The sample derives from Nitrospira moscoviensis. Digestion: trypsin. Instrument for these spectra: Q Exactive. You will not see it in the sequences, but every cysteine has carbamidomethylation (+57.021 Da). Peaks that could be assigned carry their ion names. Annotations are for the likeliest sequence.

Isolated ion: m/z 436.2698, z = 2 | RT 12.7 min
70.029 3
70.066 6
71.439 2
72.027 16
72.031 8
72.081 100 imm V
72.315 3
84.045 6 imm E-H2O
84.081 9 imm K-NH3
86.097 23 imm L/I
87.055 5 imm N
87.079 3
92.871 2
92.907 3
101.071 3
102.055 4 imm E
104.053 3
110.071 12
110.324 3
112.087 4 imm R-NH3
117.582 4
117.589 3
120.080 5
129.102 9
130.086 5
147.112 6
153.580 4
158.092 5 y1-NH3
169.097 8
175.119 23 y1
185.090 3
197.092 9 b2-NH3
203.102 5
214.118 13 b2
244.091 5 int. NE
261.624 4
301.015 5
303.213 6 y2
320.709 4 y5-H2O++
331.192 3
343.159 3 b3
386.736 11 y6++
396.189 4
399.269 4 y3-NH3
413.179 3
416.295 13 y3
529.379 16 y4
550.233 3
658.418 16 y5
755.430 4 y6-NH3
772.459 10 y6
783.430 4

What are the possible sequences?
VNELLKR
Reliability: almost certain, 99%